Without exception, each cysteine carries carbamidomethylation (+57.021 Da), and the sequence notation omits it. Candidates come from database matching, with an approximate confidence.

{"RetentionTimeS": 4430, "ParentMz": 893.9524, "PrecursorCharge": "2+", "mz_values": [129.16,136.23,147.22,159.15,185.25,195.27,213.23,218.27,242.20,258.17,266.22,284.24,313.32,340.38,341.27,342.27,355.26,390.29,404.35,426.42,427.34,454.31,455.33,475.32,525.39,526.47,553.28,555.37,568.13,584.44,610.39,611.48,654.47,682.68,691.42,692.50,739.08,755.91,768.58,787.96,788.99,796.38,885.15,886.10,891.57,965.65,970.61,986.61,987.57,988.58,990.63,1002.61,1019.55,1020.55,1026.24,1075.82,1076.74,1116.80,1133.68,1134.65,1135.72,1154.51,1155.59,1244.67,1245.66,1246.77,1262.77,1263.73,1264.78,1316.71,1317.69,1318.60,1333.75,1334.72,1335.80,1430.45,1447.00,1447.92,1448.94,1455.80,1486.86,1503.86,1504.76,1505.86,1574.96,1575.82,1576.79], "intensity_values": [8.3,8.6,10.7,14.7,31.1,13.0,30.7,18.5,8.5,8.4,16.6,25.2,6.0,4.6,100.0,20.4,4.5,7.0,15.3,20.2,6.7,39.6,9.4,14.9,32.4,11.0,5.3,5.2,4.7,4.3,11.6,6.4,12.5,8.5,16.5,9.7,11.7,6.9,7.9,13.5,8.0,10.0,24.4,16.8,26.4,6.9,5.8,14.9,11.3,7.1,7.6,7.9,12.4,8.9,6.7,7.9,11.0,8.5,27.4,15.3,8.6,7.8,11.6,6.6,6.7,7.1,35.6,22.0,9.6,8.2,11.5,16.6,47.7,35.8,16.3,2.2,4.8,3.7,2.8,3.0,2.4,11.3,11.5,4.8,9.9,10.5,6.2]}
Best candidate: (+26.02)-VSAGLAENQSLSEAWAK
Confidence: 0.90
Competing matches: none close
Modified residues: an acetaldehyde adduct on the N-terminus
Calculated mass: 1785.8897 Da
Error: +0.3 ppm
Matched intensity: 69%
Protein: Photosystem II CP47 reaction center protein (psbB, P56777)
Organism: Arabidopsis thaliana
Observed mass: 1785.890 Da
Ion assignments: 129.16 (y1-H2O), 147.22 (y1), 159.15 (immonium W), 185.25 (a2), 195.27 (b2-H2O), 213.23 (b2), 218.27 (y2), 266.22 (b3-H2O), 284.24 (b3), 313.32 (a4), 341.27 (b4), 404.35 (y3), 426.42 (a5), 454.31 (b5), 455.33 (b5 iso1), 475.32 (y4), 525.39 (b6), 526.47 (b6 iso1), 654.47 (b7), 691.42 (y6), 692.50 (y6 iso1), 768.58 (b8), 787.96 (y15^2+), 885.15 (precursor-H2O^2+), 891.57 (y8), 965.65 (b10-H2O), 1002.61 (y9-NH3), 1019.55 (y9), 1020.55 (y9 iso1), 1133.68 (y10), 1134.65 (y10 iso1), 1244.67 (y11-H2O), 1245.66 (y11-NH3), 1262.77 (y11), 1263.73 (y11 iso1), 1316.71 (y12-NH3), 1333.75 (y12), 1334.72 (y12 iso1), 1486.86 (y14-NH3), 1503.86 (y14), 1504.76 (y14 iso1), 1574.96 (y15), 1575.82 (y15 iso1)

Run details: The sample was prepared from Arabidopsis thaliana. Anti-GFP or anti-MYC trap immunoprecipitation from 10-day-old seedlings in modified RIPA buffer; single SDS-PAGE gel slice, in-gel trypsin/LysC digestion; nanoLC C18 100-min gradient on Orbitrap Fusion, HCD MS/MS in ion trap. Experimental condition: material: seedlings; time: 10 days old. The protease used was trypsin. Instrument used: Orbitrap Fusion. Fragment m/z values are accurate only to about 0.5.